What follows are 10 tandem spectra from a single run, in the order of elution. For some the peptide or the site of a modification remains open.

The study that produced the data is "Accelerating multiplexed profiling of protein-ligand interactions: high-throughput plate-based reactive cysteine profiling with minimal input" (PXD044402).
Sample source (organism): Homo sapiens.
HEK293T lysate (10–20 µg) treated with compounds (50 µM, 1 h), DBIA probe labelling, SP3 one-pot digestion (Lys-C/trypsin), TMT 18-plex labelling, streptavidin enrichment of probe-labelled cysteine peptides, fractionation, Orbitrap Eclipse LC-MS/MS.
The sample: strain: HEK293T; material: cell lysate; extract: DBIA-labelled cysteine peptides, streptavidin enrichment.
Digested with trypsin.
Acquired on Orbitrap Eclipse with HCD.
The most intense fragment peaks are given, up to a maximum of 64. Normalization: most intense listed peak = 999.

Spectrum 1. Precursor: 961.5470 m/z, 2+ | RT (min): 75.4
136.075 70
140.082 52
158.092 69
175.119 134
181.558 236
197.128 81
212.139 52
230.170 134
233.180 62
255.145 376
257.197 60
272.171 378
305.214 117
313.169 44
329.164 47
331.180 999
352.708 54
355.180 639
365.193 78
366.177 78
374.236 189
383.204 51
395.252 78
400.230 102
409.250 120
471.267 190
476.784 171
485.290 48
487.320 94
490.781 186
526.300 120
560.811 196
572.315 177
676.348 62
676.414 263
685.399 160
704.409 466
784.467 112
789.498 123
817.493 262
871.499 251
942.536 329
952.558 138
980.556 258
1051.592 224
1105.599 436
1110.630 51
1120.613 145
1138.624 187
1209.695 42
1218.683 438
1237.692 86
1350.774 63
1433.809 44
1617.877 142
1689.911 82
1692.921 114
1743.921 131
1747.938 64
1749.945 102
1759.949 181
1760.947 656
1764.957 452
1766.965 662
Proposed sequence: (+304.21)-HYVLYGLVAAMQPR [50%] / other [50%]
Fragment annotation:
136.075 70 imm. Y
140.082 52 unassigned
158.092 69 y1-NH3
175.119 134 y1
181.558 236 unassigned
197.128 81 unassigned
212.139 52 unassigned
230.170 134 unassigned
233.180 62 unassigned
255.145 376 y2-NH3
257.197 60 unassigned
272.171 378 y2
305.214 117 whole tag
313.169 44 unassigned
329.164 47 unassigned
331.180 999 unassigned
352.708 54 unassigned
355.180 639 unassigned
365.193 78 unassigned
366.177 78 unassigned
374.236 189 unassigned
383.204 51 y3-NH3
395.252 78 unassigned
400.230 102 y3
409.250 120 unassigned
471.267 190 unassigned
476.784 171 unassigned
485.290 48 unassigned
487.320 94 unassigned
490.781 186 unassigned
526.300 120 unassigned
560.811 196 unassigned
572.315 177 unassigned
676.348 62 unassigned
676.414 263 a3
685.399 160 unassigned
704.409 466 b3
784.467 112 unassigned
789.498 123 a4
817.493 262 b4
871.499 251 unassigned
942.536 329 y9
952.558 138 a5
980.556 258 b5
1051.592 224 unassigned
1105.599 436 y10
1110.630 51 unassigned
1120.613 145 unassigned
1138.624 187 unassigned
1209.695 42 unassigned
1218.683 438 y11
1237.692 86 unassigned
1350.774 63 unassigned
1433.809 44 unassigned
1617.877 142 unassigned
1689.911 82 unassigned
1692.921 114 unassigned
1743.921 131 unassigned
1747.938 64 b13
1749.945 102 unassigned
1759.949 181 unassigned
1760.947 656 unassigned
1764.957 452 unassigned
1766.965 662 unassigned

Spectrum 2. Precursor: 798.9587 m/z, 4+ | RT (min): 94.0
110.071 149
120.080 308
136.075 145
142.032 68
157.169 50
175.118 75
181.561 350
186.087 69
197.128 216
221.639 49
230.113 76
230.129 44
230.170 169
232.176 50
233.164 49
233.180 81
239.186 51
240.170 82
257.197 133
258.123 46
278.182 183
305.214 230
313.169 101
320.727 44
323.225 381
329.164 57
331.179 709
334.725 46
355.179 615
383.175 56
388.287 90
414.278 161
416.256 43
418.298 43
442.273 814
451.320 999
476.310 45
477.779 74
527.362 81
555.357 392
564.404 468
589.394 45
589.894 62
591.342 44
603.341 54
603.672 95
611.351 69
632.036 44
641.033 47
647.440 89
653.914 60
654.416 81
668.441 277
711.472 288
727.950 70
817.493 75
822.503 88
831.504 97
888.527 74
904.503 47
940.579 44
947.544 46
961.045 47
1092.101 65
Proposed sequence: unassigned

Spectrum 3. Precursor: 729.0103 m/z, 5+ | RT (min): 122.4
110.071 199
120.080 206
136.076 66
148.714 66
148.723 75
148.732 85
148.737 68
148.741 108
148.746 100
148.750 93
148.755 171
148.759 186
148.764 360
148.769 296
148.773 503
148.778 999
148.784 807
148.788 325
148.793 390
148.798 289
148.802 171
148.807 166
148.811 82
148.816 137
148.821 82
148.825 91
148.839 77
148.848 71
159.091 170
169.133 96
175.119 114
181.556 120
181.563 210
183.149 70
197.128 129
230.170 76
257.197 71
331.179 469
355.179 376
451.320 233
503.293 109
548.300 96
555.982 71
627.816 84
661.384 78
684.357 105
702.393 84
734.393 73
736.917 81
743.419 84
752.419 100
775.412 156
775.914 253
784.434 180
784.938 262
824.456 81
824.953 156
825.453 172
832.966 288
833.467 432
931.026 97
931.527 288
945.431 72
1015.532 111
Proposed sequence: (+304.21)-YARPEWM(+15.99)IVTVLPVPPLSVRPAVVMQGSAR at M+1 [60%] / other [40%]
Fragment annotation:
110.071 199 unassigned
120.080 206 unassigned
136.076 66 imm. Y
148.714 66 unassigned
148.723 75 unassigned
148.732 85 unassigned
148.737 68 unassigned
148.741 108 unassigned
148.746 100 unassigned
148.750 93 unassigned
148.755 171 unassigned
148.759 186 unassigned
148.764 360 unassigned
148.769 296 unassigned
148.773 503 unassigned
148.778 999 unassigned
148.784 807 unassigned
148.788 325 unassigned
148.793 390 unassigned
148.798 289 unassigned
148.802 171 unassigned
148.807 166 unassigned
148.811 82 unassigned
148.816 137 unassigned
148.821 82 unassigned
148.825 91 unassigned
148.839 77 unassigned
148.848 71 unassigned
159.091 170 imm. W
169.133 96 unassigned
175.119 114 y1
181.556 120 unassigned
181.563 210 unassigned
183.149 70 unassigned
197.128 129 unassigned
230.170 76 unassigned
257.197 71 unassigned
331.179 469 unassigned
355.179 376 unassigned
451.320 233 unassigned
503.293 109 unassigned
548.300 96 unassigned
555.982 71 unassigned
627.816 84 b7++
661.384 78 unassigned
684.357 105 b8++
702.393 84 unassigned
734.393 73 unassigned
736.917 81 unassigned
743.419 84 unassigned
752.419 100 unassigned
775.412 156 b10-H2O++
775.914 253 b10-H2O++ isotope
784.434 180 y15++
784.938 262 y15++ isotope
824.456 81 y16-NH3++
824.953 156 y16-NH3++ isotope
825.453 172 y16-NH3++ 2nd isotope
832.966 288 y16++
833.467 432 y16++ isotope
931.026 97 y18++
931.527 288 y18++ isotope
945.431 72 unassigned
1015.532 111 y10

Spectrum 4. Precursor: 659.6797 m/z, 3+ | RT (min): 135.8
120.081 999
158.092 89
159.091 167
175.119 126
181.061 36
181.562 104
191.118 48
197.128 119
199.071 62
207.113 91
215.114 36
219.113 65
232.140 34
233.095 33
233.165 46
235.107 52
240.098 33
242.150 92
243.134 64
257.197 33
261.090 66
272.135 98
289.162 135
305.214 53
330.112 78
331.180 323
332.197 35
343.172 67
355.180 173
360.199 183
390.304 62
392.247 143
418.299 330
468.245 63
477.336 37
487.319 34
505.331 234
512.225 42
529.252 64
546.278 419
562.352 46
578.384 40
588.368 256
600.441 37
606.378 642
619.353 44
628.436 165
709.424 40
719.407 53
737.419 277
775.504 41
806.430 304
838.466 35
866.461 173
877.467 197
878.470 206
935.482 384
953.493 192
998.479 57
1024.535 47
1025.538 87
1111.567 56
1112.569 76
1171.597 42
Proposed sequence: (+304.21)-SLTMESFAFLWAGGR [99%]
Fragment annotation:
120.081 999 imm. F
158.092 89 y1-NH3
159.091 167 imm. W
175.119 126 y1
181.061 36 unassigned
181.562 104 unassigned
191.118 48 int. FA-CO
197.128 119 unassigned
199.071 62 unassigned
207.113 91 int. SF-CO
215.114 36 y2-NH3
219.113 65 int. FA
232.140 34 y2
233.095 33 int. TM
233.165 46 unassigned
235.107 52 int. SF
240.098 33 unassigned
242.150 92 unassigned
243.134 64 unassigned
257.197 33 unassigned
261.090 66 int. ME
272.135 98 y3-NH3
289.162 135 y3
305.214 53 whole tag
330.112 78 unassigned
331.180 323 unassigned
332.197 35 int. AFL
343.172 67 y4-NH3
355.180 173 unassigned
360.199 183 y4
390.304 62 unassigned
392.247 143 b1
418.299 330 unassigned
468.245 63 unassigned
477.336 37 a2
487.319 34 b2-H2O
505.331 234 b2
512.225 42 unassigned
529.252 64 y5-NH3
546.278 419 y5
562.352 46 unassigned
578.384 40 a3
588.368 256 b3-H2O
600.441 37 unassigned
606.378 642 b3
619.353 44 unassigned
628.436 165 unassigned
709.424 40 a4
719.407 53 b4-H2O
737.419 277 b4
775.504 41 unassigned
806.430 304 y7
838.466 35 a5
866.461 173 b5
877.467 197 y8
878.470 206 y8 isotope
935.482 384 b6-H2O
953.493 192 b6
998.479 57 unassigned
1024.535 47 y9
1025.538 87 unassigned
1111.567 56 y10
1112.569 76 y10 isotope
1171.597 42 b8

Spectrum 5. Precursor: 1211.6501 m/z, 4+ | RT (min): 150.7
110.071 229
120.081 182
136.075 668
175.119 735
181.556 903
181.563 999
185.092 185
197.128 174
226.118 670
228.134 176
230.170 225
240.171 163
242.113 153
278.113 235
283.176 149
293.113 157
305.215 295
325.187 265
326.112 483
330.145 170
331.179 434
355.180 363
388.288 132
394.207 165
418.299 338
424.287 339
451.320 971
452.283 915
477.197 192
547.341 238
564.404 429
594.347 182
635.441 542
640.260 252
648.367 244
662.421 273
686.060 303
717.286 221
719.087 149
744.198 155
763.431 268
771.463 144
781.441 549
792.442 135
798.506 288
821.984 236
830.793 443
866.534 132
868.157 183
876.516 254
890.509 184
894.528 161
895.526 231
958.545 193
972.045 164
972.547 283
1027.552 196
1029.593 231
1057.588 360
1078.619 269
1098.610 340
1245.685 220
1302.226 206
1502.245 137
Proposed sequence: (+304.21)-FPLFGGWK(+304.21)THYIVGYN(+0.98)LPSYEYLYNLGDQYALK(+304.21) [65%] / (+304.21)-FPLFGGWK(+304.21)THYIVGYNLPSYEYLYNLGDQYALK(+304.21) at M+1 [20%] / other [15%]
Deamidation and a 13C precursor both add about 1 Da.
Fragment annotation for the leading candidate:
110.071 229 imm. H
120.081 182 imm. F
136.075 668 imm. Y
175.119 735 unassigned
181.556 903 unassigned
181.563 999 unassigned
185.092 185 unassigned
197.128 174 unassigned
226.118 670 unassigned
228.134 176 unassigned
230.170 225 unassigned
240.171 163 unassigned
242.113 153 unassigned
278.113 235 unassigned
283.176 149 unassigned
293.113 157 unassigned
305.215 295 whole tag
325.187 265 unassigned
326.112 483 unassigned
330.145 170 unassigned
331.179 434 unassigned
355.180 363 unassigned
388.288 132 unassigned
394.207 165 unassigned
418.299 338 unassigned
424.287 339 a1
451.320 971 y1
452.283 915 b1
477.197 192 int. PSYE
547.341 238 unassigned
564.404 429 y2
594.347 182 unassigned
635.441 542 y3
640.260 252 int. PSYEY
648.367 244 b11+++
662.421 273 b3
686.060 303 b12+++
717.286 221 unassigned
719.087 149 b13+++
744.198 155 unassigned
763.431 268 unassigned
771.463 144 b8++
781.441 549 unassigned
792.442 135 b15+++
798.506 288 y4
821.984 236 b9++
830.793 443 b16+++
866.534 132 unassigned
868.157 183 unassigned
876.516 254 unassigned
890.509 184 b10++
894.528 161 unassigned
895.526 231 unassigned
958.545 193 unassigned
972.045 164 b11++
972.547 283 b11++ isotope
1027.552 196 unassigned
1029.593 231 unassigned
1057.588 360 unassigned
1078.619 269 unassigned
1098.610 340 y7
1245.685 220 b16++
1302.226 206 b17++
1502.245 137 unassigned

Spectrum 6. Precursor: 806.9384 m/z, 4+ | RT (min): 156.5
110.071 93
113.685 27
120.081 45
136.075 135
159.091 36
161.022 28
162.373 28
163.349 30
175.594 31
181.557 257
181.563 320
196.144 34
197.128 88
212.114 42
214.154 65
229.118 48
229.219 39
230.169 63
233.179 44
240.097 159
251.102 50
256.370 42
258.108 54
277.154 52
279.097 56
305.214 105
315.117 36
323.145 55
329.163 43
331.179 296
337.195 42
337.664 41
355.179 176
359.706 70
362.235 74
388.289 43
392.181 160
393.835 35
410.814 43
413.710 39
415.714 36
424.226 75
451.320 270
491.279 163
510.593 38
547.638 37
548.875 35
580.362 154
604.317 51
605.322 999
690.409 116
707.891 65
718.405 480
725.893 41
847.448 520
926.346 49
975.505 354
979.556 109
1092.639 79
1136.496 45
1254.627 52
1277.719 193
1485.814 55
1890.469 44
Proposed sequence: not identified

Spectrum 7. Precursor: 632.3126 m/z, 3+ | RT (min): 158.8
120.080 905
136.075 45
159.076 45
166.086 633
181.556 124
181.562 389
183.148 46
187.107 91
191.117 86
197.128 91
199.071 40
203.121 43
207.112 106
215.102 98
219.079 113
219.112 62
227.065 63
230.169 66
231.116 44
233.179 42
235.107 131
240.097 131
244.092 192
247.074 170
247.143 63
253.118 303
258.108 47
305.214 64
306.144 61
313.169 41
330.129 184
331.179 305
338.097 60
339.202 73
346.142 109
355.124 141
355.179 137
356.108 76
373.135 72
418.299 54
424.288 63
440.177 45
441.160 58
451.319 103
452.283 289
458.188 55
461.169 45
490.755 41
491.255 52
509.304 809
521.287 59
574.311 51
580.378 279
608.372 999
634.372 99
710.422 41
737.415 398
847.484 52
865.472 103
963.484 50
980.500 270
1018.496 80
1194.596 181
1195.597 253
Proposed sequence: (+304.21)-FGVEQDVDMVFASF [99%]
Fragment annotation:
120.080 905 imm. F
136.075 45 unassigned
159.076 45 int. AS
166.086 633 y1
181.556 124 unassigned
181.562 389 unassigned
183.148 46 unassigned
187.107 91 int. DV-CO
191.117 86 int. FA-CO
197.128 91 unassigned
199.071 40 unassigned
203.121 43 int. MV-CO
207.112 106 unassigned
215.102 98 int. DV
219.079 113 int. DM-CO
219.112 62 int. FA
227.065 63 unassigned
230.169 66 unassigned
231.116 44 int. MV
233.179 42 unassigned
235.107 131 y2-H2O
240.097 131 int. EQ-H2O
244.092 192 int. QD
247.074 170 int. DM
247.143 63 int. VF
253.118 303 y2
258.108 47 int. EQ
305.214 64 whole tag
306.144 61 y3-H2O
313.169 41 unassigned
330.129 184 int. DVD
331.179 305 unassigned
338.097 60 unassigned
339.202 73 unassigned
346.142 109 int. VDM
355.124 141 int. EQD-H2O
355.179 137 unassigned
356.108 76 unassigned
373.135 72 int. EQD
418.299 54 unassigned
424.288 63 a1
440.177 45 unassigned
441.160 58 unassigned
451.319 103 unassigned
452.283 289 b1
458.188 55 int. QDVD
461.169 45 int. DVDM
490.755 41 unassigned
491.255 52 unassigned
509.304 809 b2
521.287 59 unassigned
574.311 51 unassigned
580.378 279 a3
608.372 999 b3
634.372 99 unassigned
710.422 41 unassigned
737.415 398 b4
847.484 52 unassigned
865.472 103 b5
963.484 50 unassigned
980.500 270 b6
1018.496 80 unassigned
1194.596 181 b8
1195.597 253 b8 isotope

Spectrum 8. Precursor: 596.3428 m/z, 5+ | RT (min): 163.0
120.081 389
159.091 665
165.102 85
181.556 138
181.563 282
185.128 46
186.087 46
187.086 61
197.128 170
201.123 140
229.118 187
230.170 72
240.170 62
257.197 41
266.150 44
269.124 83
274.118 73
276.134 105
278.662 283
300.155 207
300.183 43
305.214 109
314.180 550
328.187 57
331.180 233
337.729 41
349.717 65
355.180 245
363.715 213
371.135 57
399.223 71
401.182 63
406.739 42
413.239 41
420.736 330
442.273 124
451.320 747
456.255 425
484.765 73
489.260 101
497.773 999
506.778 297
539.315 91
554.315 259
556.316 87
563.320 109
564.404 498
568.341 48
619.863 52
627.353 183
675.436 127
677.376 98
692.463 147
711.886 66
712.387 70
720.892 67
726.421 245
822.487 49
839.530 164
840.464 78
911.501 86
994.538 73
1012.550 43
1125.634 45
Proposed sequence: (+304.21)-HNAVNATLIDSWVDIAIFQLK(+304.21) at M+1 [99%]
Fragment annotation:
120.081 389 imm. F
159.091 665 imm. W
165.102 85 unassigned
181.556 138 unassigned
181.563 282 unassigned
185.128 46 int. IA
186.087 46 int. NA
187.086 61 unassigned
197.128 170 unassigned
201.123 140 int. ID-CO
229.118 187 int. ID
230.170 72 unassigned
240.170 62 unassigned
257.197 41 unassigned
266.150 44 unassigned
269.124 83 unassigned
274.118 73 int. SW
276.134 105 int. FQ
278.662 283 b2++
300.155 207 int. DIA
300.183 43 unassigned
305.214 109 whole tag
314.180 550 b3++
328.187 57 int. VDI
331.180 233 unassigned
337.729 41 unassigned
349.717 65 unassigned
355.180 245 unassigned
363.715 213 b4++
371.135 57 unassigned
399.223 71 int. VDIA
401.182 63 int. WVD
406.739 42 unassigned
413.239 41 int. DIAI
420.736 330 b5++
442.273 124 b1
451.320 747 y1
456.255 425 b6++
484.765 73 unassigned
489.260 101 unassigned
497.773 999 b7-H2O++
506.778 297 b7++
539.315 91 unassigned
554.315 259 b8-H2O++
556.316 87 b2
563.320 109 b8++
564.404 498 y2
568.341 48 unassigned
619.863 52 b9++
627.353 183 b3
675.436 127 y3-NH3
677.376 98 b10++
692.463 147 y3
711.886 66 b11-H2O++
712.387 70 b11-H2O++ isotope
720.892 67 b11++
726.421 245 b4
822.487 49 unassigned
839.530 164 y4
840.464 78 b5
911.501 86 b6
994.538 73 b7-H2O
1012.550 43 b7
1125.634 45 b8

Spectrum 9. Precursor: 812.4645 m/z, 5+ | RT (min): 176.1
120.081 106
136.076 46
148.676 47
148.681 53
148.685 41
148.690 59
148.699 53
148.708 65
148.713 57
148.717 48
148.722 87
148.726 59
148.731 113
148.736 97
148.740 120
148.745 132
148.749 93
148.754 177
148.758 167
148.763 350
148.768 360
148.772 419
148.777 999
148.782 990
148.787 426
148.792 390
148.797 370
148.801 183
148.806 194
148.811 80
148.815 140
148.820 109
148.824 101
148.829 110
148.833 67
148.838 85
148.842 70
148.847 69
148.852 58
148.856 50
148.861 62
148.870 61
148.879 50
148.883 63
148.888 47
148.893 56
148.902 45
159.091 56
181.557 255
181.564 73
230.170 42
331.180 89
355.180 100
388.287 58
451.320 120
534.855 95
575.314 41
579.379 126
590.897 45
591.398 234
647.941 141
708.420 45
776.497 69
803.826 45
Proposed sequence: (+304.21)-IK(+304.21)AFLIWAYFDK(+304.21)EFSITEFSEGAK(+304.21) at M+1 [90%]
Fragment annotation:
120.081 106 imm. F
136.076 46 imm. Y
148.676 47 unassigned
148.681 53 unassigned
148.685 41 unassigned
148.690 59 unassigned
148.699 53 unassigned
148.708 65 unassigned
148.713 57 unassigned
148.717 48 unassigned
148.722 87 unassigned
148.726 59 unassigned
148.731 113 unassigned
148.736 97 unassigned
148.740 120 unassigned
148.745 132 unassigned
148.749 93 unassigned
148.754 177 unassigned
148.758 167 unassigned
148.763 350 unassigned
148.768 360 unassigned
148.772 419 unassigned
148.777 999 unassigned
148.782 990 unassigned
148.787 426 unassigned
148.792 390 unassigned
148.797 370 unassigned
148.801 183 unassigned
148.806 194 unassigned
148.811 80 unassigned
148.815 140 unassigned
148.820 109 unassigned
148.824 101 unassigned
148.829 110 unassigned
148.833 67 unassigned
148.838 85 unassigned
148.842 70 unassigned
148.847 69 unassigned
148.852 58 unassigned
148.856 50 unassigned
148.861 62 unassigned
148.870 61 unassigned
148.879 50 unassigned
148.883 63 unassigned
148.888 47 unassigned
148.893 56 unassigned
148.902 45 unassigned
159.091 56 imm. W
181.557 255 unassigned
181.564 73 unassigned
230.170 42 unassigned
331.180 89 unassigned
355.180 100 unassigned
388.287 58 unassigned
451.320 120 y1
534.855 95 b4++
575.314 41 unassigned
579.379 126 y3
590.897 45 unassigned
591.398 234 b5++
647.941 141 b6++
708.420 45 y4
776.497 69 b8++
803.826 45 b12+++

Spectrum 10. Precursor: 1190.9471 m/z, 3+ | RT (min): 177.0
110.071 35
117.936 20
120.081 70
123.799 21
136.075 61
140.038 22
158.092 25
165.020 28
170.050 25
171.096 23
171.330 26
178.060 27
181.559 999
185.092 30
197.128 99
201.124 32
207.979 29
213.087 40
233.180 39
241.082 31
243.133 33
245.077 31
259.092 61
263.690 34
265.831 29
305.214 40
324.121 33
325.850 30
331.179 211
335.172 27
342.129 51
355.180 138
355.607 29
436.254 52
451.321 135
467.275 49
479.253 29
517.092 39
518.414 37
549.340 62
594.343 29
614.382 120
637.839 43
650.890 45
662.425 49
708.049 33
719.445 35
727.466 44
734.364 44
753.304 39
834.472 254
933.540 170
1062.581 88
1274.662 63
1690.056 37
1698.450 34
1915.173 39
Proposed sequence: (+304.21)-MILGDVEETVTTIEIDEETYEEIYK(+304.21) [90%]
Fragment annotation:
110.071 35 unassigned
117.936 20 unassigned
120.081 70 unassigned
123.799 21 unassigned
136.075 61 imm. Y
140.038 22 unassigned
158.092 25 unassigned
165.020 28 unassigned
170.050 25 unassigned
171.096 23 unassigned
171.330 26 unassigned
178.060 27 unassigned
181.559 999 unassigned
185.092 30 unassigned
197.128 99 unassigned
201.124 32 unassigned
207.979 29 unassigned
213.087 40 unassigned
233.180 39 unassigned
241.082 31 unassigned
243.133 33 unassigned
245.077 31 unassigned
259.092 61 unassigned
263.690 34 unassigned
265.831 29 unassigned
305.214 40 whole tag
324.121 33 unassigned
325.850 30 unassigned
331.179 211 unassigned
335.172 27 unassigned
342.129 51 unassigned
355.180 138 unassigned
355.607 29 unassigned
436.254 52 b1
451.321 135 y1
467.275 49 unassigned
479.253 29 unassigned
517.092 39 unassigned
518.414 37 unassigned
549.340 62 b2
594.343 29 unassigned
614.382 120 y2
637.839 43 unassigned
650.890 45 unassigned
662.425 49 b3
708.049 33 unassigned
719.445 35 b4
727.466 44 y3
734.364 44 unassigned
753.304 39 unassigned
834.472 254 b5
933.540 170 b6
1062.581 88 b7
1274.662 63 b9-H2O
1690.056 37 unassigned
1698.450 34 unassigned
1915.173 39 unassigned